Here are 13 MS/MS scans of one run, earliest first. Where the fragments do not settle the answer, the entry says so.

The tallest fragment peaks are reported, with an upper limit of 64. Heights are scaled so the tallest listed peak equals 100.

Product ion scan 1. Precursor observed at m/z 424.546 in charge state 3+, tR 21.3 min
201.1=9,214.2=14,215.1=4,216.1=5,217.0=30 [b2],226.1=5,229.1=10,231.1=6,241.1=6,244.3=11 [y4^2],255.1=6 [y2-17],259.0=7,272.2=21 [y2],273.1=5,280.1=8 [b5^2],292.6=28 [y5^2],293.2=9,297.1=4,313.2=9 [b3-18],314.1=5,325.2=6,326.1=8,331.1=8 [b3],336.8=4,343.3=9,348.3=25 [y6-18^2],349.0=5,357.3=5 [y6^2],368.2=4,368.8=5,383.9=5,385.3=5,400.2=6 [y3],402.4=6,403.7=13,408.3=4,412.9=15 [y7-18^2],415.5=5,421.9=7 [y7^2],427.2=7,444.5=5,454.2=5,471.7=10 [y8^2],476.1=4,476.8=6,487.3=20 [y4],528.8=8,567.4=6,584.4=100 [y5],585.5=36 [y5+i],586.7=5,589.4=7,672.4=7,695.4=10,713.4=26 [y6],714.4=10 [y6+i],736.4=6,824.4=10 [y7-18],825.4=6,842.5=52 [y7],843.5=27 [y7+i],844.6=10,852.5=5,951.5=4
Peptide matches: {"SENVEEPSKPR": 0.99}
Order not fixed by the main ion series: S1-E2, P10-R11

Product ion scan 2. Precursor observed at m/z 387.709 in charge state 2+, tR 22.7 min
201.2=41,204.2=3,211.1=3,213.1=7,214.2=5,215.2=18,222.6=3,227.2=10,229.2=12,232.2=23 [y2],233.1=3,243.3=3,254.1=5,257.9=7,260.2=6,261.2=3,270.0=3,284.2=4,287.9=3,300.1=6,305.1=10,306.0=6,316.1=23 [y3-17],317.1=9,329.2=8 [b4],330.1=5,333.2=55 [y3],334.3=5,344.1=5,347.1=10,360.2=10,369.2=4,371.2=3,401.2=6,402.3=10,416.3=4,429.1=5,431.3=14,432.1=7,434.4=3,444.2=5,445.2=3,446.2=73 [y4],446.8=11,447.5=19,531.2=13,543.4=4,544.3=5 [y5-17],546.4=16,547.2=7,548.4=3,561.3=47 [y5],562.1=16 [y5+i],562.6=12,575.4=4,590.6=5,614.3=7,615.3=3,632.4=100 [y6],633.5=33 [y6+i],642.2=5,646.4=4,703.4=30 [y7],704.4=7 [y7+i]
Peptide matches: {"AAADITGR": 0.99}
Order not fixed by the main ion series: G7-R8

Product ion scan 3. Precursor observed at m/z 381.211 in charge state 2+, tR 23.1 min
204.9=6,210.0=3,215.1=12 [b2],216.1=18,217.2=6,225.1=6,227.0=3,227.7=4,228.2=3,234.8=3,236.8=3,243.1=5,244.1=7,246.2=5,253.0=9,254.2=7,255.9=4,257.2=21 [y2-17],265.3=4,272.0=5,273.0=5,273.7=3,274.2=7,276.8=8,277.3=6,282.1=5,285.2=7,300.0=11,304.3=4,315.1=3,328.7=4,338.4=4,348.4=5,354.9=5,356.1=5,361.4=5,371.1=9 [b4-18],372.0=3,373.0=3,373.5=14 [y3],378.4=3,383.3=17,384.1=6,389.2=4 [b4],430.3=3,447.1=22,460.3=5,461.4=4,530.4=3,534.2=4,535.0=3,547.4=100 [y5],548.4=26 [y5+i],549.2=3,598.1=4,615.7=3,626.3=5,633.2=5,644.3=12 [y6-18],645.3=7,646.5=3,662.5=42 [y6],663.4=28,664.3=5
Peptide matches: {"VDSSVVR": 0.98}
Order not fixed by the main ion series: V5-R7

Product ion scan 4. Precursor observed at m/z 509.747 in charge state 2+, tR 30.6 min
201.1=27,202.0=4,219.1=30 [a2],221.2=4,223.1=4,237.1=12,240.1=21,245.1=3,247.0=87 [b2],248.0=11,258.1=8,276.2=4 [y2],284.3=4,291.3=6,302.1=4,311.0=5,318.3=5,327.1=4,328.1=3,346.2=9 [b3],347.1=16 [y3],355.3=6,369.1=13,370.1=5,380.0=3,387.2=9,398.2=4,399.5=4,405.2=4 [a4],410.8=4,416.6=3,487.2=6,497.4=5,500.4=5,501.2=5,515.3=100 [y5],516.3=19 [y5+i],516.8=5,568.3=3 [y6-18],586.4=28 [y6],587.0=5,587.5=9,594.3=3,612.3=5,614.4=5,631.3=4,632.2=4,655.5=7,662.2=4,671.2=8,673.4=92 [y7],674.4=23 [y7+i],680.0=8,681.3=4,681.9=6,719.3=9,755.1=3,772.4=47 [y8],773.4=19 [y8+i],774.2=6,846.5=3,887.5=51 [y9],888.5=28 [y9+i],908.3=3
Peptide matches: {"MDVSAPAAEK": 0.99}
Order not fixed by the main ion series: P6-A7, E9-K10

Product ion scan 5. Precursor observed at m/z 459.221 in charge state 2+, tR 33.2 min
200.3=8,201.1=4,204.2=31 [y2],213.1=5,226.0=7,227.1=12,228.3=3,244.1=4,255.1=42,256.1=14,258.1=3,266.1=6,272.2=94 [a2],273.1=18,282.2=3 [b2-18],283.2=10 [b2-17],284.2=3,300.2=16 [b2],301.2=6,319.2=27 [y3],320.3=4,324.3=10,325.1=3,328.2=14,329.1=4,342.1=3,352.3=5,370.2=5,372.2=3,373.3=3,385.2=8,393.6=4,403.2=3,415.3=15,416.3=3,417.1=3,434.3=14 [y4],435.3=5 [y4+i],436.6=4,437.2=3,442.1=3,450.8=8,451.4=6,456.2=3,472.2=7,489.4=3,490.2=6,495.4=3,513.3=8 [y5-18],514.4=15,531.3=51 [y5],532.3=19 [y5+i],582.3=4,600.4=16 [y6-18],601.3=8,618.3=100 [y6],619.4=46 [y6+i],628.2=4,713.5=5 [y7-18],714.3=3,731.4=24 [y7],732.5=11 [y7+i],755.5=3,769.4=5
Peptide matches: {"WISPDDGK": 0.99}
Order not fixed by the main ion series: G7-K8

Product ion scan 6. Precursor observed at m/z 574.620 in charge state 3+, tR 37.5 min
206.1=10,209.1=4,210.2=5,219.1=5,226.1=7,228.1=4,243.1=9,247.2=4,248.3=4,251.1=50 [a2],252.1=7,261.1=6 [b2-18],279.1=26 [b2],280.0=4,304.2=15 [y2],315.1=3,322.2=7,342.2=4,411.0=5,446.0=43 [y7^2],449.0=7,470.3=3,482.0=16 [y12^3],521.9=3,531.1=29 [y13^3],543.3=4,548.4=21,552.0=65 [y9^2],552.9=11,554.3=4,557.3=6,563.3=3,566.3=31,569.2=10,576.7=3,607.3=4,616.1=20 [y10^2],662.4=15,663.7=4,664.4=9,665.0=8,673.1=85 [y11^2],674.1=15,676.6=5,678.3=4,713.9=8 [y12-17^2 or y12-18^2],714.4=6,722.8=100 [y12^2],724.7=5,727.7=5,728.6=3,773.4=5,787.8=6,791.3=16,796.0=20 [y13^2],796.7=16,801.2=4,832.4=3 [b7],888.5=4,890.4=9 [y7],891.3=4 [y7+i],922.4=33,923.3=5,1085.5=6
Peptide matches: {"MFVNKPDGMIREER": 0.99}
Order not fixed by the main ion series: P6-D7, G8-E12, E13-R14

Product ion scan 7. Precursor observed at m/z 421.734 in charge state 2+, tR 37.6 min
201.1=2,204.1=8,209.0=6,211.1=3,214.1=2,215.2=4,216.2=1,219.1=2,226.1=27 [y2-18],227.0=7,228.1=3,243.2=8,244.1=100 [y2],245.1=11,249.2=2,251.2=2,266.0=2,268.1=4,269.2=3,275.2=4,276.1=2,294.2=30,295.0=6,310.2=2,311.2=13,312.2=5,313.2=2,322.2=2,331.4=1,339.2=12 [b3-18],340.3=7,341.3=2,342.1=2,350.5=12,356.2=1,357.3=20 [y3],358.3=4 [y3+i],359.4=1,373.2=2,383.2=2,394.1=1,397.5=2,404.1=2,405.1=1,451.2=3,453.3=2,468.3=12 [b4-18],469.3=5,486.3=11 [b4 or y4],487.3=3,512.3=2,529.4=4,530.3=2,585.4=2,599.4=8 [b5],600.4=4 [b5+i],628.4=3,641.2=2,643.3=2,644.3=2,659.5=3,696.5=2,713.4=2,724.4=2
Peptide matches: {"[+42.0106]-QVSELPK": 0.60, "INEIPEK": 0.10, "none of these": 0.30}

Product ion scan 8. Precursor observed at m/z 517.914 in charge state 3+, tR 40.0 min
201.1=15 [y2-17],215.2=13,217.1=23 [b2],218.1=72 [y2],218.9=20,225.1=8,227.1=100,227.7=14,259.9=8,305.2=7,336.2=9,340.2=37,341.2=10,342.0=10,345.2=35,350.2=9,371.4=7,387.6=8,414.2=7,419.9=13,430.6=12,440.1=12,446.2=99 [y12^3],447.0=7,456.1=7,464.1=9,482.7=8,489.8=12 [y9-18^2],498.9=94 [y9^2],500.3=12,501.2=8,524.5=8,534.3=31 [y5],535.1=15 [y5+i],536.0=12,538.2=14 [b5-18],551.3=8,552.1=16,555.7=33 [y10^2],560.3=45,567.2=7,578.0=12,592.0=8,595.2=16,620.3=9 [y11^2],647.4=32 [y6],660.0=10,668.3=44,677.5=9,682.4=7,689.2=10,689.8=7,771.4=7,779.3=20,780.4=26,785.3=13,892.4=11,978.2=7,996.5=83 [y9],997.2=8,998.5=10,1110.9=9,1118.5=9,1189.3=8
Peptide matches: {"DTPEIPDHLSNDAK": 0.99}
Order not fixed by the main ion series: D1-T2, P6-H8, S10-D12, A13-K14

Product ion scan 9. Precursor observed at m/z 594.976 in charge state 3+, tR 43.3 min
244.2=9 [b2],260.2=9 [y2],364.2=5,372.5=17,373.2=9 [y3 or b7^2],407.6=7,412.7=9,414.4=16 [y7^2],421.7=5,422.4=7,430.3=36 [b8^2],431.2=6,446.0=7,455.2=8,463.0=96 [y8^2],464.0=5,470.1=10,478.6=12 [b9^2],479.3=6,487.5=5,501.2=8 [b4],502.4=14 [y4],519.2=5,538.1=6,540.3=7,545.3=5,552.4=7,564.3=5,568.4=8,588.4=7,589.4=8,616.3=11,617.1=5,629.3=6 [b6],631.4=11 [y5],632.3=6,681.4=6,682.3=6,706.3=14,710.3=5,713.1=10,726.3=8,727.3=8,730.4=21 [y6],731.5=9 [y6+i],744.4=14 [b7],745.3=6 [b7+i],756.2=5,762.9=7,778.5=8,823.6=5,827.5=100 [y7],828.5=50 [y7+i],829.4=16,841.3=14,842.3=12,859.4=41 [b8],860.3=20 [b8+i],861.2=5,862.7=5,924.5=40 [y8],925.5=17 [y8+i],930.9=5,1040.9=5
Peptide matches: {"KDKEAGDDPPVEEILK": 0.99}
Order not fixed by the main ion series: K1-D2, K3-E4, A5-G6, E13-I14, L15-K16

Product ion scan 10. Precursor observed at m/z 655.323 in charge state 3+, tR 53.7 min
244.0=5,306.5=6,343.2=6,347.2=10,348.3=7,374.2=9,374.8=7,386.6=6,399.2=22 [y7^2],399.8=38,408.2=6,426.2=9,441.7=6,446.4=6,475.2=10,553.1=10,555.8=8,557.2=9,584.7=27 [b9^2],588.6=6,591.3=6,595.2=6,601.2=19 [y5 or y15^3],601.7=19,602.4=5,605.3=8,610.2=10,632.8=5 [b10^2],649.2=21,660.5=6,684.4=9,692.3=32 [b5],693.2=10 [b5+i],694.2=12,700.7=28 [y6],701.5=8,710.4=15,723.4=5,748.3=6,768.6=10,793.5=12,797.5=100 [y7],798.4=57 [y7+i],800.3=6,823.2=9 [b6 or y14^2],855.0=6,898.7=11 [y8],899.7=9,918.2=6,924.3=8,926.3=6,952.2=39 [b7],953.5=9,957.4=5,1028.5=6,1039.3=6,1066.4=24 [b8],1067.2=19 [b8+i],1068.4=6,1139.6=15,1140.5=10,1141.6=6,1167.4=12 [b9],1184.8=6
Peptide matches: {"YRENEMENTPVDVVLR": 0.99}
Order not fixed by the main ion series: Y1-E5, M6-E7, V11-R16

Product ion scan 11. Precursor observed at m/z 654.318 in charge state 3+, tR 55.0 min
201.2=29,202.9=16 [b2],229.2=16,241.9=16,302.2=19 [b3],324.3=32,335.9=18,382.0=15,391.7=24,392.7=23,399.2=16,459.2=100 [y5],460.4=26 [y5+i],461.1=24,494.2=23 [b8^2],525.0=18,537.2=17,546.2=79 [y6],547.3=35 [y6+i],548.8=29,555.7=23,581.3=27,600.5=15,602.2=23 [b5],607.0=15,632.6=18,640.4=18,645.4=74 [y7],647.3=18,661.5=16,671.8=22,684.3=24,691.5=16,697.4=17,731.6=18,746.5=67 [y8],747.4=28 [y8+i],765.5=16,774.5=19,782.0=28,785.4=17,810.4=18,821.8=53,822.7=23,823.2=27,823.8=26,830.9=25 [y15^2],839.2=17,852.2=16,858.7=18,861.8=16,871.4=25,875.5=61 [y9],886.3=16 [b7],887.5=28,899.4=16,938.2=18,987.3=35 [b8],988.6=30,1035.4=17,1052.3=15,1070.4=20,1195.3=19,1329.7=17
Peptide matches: {"SDVWNHFTVETVSPGSAK": 0.99}
Order not fixed by the main ion series: S1-D2, W4-N5, H6-F7, P14-K18

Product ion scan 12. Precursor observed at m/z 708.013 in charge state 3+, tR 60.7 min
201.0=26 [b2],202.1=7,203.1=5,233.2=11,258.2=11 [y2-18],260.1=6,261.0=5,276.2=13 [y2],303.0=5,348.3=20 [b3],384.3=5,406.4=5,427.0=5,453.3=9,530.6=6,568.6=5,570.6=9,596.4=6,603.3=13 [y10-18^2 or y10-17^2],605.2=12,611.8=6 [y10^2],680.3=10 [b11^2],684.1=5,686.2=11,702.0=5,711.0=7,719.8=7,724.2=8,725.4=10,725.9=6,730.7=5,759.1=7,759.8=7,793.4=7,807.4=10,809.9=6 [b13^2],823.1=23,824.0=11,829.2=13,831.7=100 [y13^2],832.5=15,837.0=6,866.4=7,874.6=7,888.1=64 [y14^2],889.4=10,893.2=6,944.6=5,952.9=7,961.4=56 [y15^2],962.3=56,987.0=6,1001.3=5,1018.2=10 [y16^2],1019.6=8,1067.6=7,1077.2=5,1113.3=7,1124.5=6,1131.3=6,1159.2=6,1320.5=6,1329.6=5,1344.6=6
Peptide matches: {"SLFIWRPQDNTEMVEEK": 0.99}
Order not fixed by the main ion series: W5-P7, Q8-T11, E12-M13, V14-E15, E16-K17

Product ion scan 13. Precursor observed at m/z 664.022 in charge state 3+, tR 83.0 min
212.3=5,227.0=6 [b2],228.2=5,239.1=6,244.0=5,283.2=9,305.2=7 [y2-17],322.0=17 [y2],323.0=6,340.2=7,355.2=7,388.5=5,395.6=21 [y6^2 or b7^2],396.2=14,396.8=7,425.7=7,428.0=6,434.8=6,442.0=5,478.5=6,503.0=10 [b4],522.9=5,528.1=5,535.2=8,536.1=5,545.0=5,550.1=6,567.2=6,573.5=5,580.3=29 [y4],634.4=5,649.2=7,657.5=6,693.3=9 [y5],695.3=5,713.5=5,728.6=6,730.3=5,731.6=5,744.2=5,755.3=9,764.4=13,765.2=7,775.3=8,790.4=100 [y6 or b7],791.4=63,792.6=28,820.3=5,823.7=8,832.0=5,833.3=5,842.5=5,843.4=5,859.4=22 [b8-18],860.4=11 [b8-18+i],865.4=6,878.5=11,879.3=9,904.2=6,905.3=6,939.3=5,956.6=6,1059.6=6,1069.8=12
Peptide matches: {"ILFEETGSPLIPLEEFR": 0.99}
Order not fixed by the main ion series: F3-E4, E5-P12, F16-R17

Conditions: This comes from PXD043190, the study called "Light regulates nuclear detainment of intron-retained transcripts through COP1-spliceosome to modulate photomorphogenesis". The sample comes from Arabidopsis thaliana. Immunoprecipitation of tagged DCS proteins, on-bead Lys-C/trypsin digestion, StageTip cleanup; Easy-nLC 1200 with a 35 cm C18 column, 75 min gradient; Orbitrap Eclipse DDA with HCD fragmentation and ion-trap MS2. Proteins were subjected to digestion with trypsin. Precursor fragmentation: HCD. MS2 resolution: low (0.5 m/z tolerance).